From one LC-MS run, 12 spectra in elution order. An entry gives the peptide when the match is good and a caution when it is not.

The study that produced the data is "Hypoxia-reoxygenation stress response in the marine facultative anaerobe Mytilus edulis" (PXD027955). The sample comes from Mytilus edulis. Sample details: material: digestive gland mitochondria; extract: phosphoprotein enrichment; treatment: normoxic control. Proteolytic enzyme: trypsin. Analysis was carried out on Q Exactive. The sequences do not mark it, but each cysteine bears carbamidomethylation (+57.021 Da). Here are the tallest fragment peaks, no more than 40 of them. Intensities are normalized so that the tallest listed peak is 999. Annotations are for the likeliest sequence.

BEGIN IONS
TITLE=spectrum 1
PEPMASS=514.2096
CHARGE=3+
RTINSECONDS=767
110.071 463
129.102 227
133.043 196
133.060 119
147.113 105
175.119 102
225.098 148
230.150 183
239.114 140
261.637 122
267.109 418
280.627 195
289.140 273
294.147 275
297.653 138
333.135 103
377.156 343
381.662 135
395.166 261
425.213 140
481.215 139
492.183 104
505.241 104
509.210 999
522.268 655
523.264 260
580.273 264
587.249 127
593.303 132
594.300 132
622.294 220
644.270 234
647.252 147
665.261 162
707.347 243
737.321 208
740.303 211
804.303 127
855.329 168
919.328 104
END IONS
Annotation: 147.113 is y1 +K; 587.249 is y5; 644.270 is y6 +G; 804.303 is y7 +C; 919.328 is y8 +D; 267.109 is b2 +HE; 395.166 is b3 +Q; 509.210 is b4 +N; 622.294 is b5 +I; 737.321 is b6 +D; 129.102 is y1-H2O; 377.156 is b3-H2O; 492.183 is b4-NH3; 239.114 is a2; 481.215 is a4; 594.300 is a5; 110.071 is H immonium; 133.043 is C(cam) immonium
Peptide: HEQNIDCGGGYM[+31.9898]K
Match confidence: 85%
Alternatives: nothing close
Formula: C61H93N19O24S2
Intensity explained: 52%

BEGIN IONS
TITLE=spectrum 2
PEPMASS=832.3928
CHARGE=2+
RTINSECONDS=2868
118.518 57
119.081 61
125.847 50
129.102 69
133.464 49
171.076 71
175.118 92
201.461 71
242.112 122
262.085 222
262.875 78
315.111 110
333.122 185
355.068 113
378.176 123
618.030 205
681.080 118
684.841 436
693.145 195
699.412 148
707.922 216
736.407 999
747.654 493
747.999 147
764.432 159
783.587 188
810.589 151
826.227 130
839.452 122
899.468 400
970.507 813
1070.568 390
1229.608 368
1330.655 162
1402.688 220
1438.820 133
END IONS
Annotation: 175.118 is y1 +R; 736.407 is y6; 899.468 is y7 +Y; 970.507 is y8 +A; 1229.608 is y10 +CV; 1330.655 is y11 +T; 262.085 is b2 +TC; 333.122 is b3 +A; 315.111 is b3-H2O
Peptide: TCATCVAYPHEVVR via the M+1 peak
Match confidence: 99%
Alternatives: nothing close
Formula: C70H111N21O22S2
Intensity explained: 44%

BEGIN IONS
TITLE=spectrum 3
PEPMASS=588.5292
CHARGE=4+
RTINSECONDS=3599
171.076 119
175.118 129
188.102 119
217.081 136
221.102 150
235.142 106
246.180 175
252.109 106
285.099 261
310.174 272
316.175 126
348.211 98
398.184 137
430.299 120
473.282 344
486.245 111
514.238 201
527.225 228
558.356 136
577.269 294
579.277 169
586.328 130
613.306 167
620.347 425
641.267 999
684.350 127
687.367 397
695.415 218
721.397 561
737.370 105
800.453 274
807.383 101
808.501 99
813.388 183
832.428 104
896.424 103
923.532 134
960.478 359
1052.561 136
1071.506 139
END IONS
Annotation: 246.180 is y2 +VK; 430.299 is y4 +AI; 558.356 is y5 +Q; 695.415 is y6 +H; 348.211 is y6(2+); 808.501 is y7 +I; 923.532 is y8 +D; 1052.561 is y9 +E; 285.099 is b2 +HM[+15.9949]; 398.184 is b3 +L; 527.225 is b4 +E; 641.267 is b5 +N; 221.102 is b2-CH4SO; 577.269 is b5-CH4SO
Peptide: HM[+15.9949]LENPSTDEQEDIHQAIVK via the M+1 peak
Match confidence: 80%
Alternatives: HM[+15.9949]LENPSTDEQ[+0.9840]EDIHQAIVK, 15%
Either deamidation, or the instrument picked a heavier isotope.

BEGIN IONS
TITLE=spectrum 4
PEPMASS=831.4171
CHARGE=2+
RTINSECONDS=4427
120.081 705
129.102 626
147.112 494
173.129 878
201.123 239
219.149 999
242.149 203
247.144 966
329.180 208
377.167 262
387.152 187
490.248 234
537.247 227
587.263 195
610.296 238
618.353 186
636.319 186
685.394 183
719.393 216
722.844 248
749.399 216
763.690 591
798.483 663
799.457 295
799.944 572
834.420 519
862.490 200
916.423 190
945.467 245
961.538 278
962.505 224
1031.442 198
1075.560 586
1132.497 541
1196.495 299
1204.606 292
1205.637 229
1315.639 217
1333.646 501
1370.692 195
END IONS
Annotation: 147.112 is y1 +K; 377.167 is y3 +DD; 490.248 is y4 +I; 719.393 is y6 +TK; 834.420 is y7 +N[+0.9840]; 1075.560 is y9 +LQ; 1204.606 is y10 +E; 1333.646 is y11 +E; 201.123 is b2 +SL; 329.180 is b3 +Q; 587.263 is b5 +EE; 129.102 is y1-H2O; 1315.639 is y11-H2O; 722.844 is y12-NH3(2+); 173.129 is a2; 387.152 is internal QEE
Peptide: SLQEELQN[+0.9840]TKIDDK
Match confidence: 99%
Alternatives: nothing close
Formula: C69H116N18O29
Intensity explained: 40%

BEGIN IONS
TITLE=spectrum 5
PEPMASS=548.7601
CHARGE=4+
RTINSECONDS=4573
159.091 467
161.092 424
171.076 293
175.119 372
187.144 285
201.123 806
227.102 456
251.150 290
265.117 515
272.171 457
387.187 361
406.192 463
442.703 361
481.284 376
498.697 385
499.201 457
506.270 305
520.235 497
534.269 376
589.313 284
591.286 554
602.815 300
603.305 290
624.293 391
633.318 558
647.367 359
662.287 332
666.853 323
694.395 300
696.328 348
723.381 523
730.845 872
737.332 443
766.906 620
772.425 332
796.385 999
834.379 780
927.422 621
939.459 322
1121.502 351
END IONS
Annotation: 406.192 is y4; 520.235 is y5 +N; 633.318 is y6 +L; 796.385 is y7 +Y; 927.422 is y8 +M; 1121.502 is y10 +GH; 730.845 is y13(2+) +PEI; 171.076 is b2-H2O; 161.092 is a2; 534.269 is internal PEIGH
Peptide: STEYIHPEIGHMYLNGSDK via the M+1 peak
Match confidence: 90%
Alternatives: nothing close
Formula: C96H143N25O32S
Intensity explained: 31%

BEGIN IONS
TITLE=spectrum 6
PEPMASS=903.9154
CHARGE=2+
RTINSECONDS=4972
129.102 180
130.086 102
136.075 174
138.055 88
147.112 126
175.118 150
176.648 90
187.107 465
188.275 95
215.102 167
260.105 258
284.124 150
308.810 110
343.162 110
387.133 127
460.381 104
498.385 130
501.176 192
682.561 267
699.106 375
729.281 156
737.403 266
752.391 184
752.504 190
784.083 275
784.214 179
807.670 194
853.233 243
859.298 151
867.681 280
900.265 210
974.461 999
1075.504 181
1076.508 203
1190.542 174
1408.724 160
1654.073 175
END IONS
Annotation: 147.112 is y1 +K; 974.461 is y8; 1075.504 is y9 +T; 215.102 is b2 +DV; 129.102 is y1-H2O; 130.086 is y1-NH3; 284.124 is b3-H2O; 187.107 is a2; 343.162 is internal NLD; 387.133 is internal PCE; 501.176 is internal PCEN; 729.281 is internal PCENLD; 1076.508 is y9 M+1
Peptide: DVSSNLDTPCENLDVK via the M+1 peak
Match confidence: 90%
Alternatives: nothing close
Formula: C73H120N20O31S
Intensity explained: 41%

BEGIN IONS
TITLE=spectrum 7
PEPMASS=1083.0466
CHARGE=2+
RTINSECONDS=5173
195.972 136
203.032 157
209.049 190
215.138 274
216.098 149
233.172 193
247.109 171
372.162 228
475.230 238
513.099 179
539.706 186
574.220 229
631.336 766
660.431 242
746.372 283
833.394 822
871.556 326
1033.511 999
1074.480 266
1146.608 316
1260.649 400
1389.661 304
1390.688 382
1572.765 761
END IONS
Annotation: 631.336 is y6; 746.372 is y7 +D; 833.394 is y8 +S; 1033.511 is y10 +SI; 1146.608 is y11 +L; 1260.649 is y12 +N; 1389.661 is y13 +E; 215.138 is b2 +LT; 1572.765 is b15-H2O; 216.098 is internal SQ; 247.109 is internal VM[+15.9949]
Peptide: LTSQVM[+15.9949]VENLSISDGQEGIK via the M+1 peak
Match confidence: 90%
Alternatives: nothing close
Formula: C90H154N24O35S
Intensity explained: 64%

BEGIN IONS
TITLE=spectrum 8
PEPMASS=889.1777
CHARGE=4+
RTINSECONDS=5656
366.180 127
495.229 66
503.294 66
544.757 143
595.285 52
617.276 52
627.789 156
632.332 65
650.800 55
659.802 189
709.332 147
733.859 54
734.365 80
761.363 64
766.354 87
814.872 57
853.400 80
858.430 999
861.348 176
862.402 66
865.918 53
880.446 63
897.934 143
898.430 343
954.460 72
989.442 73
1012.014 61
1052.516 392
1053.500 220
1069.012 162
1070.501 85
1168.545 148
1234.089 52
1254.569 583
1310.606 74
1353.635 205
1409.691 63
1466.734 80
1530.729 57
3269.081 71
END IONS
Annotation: 503.294 is y4; 632.332 is y5 +E; 858.430 is y7 +PE; 1052.516 is y9 +GH; 1254.569 is y11 +SD; 627.789 is y11(2+); 1353.635 is y12 +V; 1466.734 is y13 +L; 733.859 is y13(2+); 862.402 is y15(2+) +EQ; 897.934 is y16(2+) +A; 954.460 is y17(2+) +L; 1069.012 is y19(2+) +NN[+0.9840]; 366.180 is b3 +DLH; 617.276 is b5 +NH; 861.348 is b7 +ED; 989.442 is b8 +K; 495.229 is b8(2+); 544.757 is b9(2+) +V; 595.285 is b10(2+) +T; 659.802 is b11(2+) +E; 709.332 is b12(2+) +V; 766.354 is b13(2+) +N; 734.365 is b19(3+); 853.400 is y15-H2O(2+); 1070.501 is b9-H2O; 650.800 is b11-H2O(2+); 814.872 is b14-H2O(2+)
Peptide: DLHNHEDKVTEVNN[+0.9840]LAEQLVSDGHPEENTIR
Match confidence: 65%
Alternatives: DLHNHEDKVTEVNNLAEQLVSDGHPEENTIR via the M+1 peak, 10%; DLHNHEDKVTEVN[+0.9840]NLAEQLVSDGHPEENTIR, 10%
Either deamidation, or the instrument picked a heavier isotope.

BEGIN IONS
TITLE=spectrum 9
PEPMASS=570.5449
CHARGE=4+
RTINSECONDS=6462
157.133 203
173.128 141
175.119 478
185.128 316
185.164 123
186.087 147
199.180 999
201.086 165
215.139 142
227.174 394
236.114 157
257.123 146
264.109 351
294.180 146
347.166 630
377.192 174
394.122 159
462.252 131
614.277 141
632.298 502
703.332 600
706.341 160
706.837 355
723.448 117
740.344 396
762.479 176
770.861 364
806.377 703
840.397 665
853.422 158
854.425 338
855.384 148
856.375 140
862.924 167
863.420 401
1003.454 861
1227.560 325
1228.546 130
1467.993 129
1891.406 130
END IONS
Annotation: 175.119 is y1 +R; 347.166 is y3 +GD; 632.298 is y6 +AVD; 703.332 is y7 +A; 840.397 is y8 +H; 1003.454 is y9 +Y; 1227.560 is y11 +SH; 614.277 is y11(2+); 706.341 is y13(2+) +AL; 770.861 is y14(2+) +E; 806.377 is y15(2+) +A; 862.924 is y16(2+) +L; 227.174 is b2 +LL; 199.180 is a2; 157.133 is internal LA-CO; 185.128 is internal LA; 186.087 is internal GQ; 201.086 is internal AE; 257.123 is internal AGQ; 706.837 is y13(2+) M+1; 863.420 is y16(2+) M+1
Peptide: LLAAGQLAEALSHYHAAVDGDR via the M+1 peak
Match confidence: 98%
Alternatives: nothing close
Formula: C99H156N30O32
Intensity explained: 72%

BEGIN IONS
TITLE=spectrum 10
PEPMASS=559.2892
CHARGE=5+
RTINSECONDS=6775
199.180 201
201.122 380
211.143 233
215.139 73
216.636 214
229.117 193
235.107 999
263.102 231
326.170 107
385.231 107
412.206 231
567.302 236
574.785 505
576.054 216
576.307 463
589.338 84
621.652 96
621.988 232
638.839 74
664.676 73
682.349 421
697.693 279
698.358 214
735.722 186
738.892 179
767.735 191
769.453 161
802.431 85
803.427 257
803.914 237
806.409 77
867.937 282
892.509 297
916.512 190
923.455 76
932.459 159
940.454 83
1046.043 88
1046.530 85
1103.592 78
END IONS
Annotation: 216.636 is y3(2+) +TRR; 412.206 is y6(2+) +EFD; 574.785 is y9(2+) +PLD; 638.839 is y10(2+) +K; 682.349 is y11(2+) +S; 738.892 is y12(2+) +L; 803.427 is y13(2+) +E; 867.937 is y14(2+) +E; 621.652 is y15(3+) +K; 664.676 is y16(3+) +E; 1046.043 is y17(2+) +V; 697.693 is y17(3+); 767.735 is y19(3+) +PI; 263.102 is b2 +DF; 923.455 is y15-NH3(2+); 235.107 is a2; 201.122 is internal LS; 211.143 is internal PI; 229.117 is internal ID; 326.170 is internal IDP; 621.988 is y15(3+) M+1
Peptide: DFIDPIVEKEELSKPLDEFDTRR via the M+1 peak
Match confidence: 99%
Alternatives: nothing close
Formula: C124H195N31O42
Intensity explained: 62%

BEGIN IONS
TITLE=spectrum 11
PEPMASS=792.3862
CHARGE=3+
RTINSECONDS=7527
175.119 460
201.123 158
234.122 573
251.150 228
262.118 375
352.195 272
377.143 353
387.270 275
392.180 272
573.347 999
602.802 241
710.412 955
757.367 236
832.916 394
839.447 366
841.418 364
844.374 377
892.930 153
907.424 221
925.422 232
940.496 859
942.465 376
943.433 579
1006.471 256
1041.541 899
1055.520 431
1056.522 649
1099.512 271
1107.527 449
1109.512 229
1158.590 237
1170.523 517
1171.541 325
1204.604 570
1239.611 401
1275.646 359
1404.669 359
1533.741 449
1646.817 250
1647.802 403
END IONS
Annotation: 175.119 is y1 +R; 387.270 is y3 +LV; 573.347 is y4 +W; 710.412 is y5 +H; 839.447 is y6 +E; 940.496 is y7 +T; 1041.541 is y8 +T; 1204.604 is y9 +Y; 602.802 is y9(2+); 1275.646 is y10 +A; 1404.669 is y11 +E; 1533.741 is y12 +E; 1646.817 is y13 +L; 262.118 is b2 +NF; 377.143 is b3 +D; 841.418 is b7; 1099.512 is b9 +EE; 1170.523 is b10 +A; 234.122 is a2; 251.150 is internal HL; 352.195 is internal LTH
Peptide: NFDLTHLEEAYTTEHWLVR via the M+1 peak
Match confidence: 99%
Alternatives: nothing close
Formula: C108H156N28O33
Intensity explained: 61%

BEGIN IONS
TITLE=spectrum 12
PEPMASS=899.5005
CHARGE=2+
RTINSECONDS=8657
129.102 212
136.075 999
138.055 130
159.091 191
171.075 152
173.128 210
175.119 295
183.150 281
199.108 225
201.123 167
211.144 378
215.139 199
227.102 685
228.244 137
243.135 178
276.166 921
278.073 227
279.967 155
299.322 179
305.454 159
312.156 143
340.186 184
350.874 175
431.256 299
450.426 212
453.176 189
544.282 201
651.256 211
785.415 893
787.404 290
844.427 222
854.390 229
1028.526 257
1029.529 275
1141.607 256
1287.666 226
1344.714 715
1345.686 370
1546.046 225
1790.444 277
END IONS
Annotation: 175.119 is y1 +R; 276.166 is y2 +T; 785.415 is y7; 1344.714 is y12; 211.144 is b2 +IP; 340.186 is b3 +E; 183.150 is a2
Peptide: IPEIGFLEIPSLPDTR via the M+1 peak
Match confidence: 80%
Alternatives: nothing close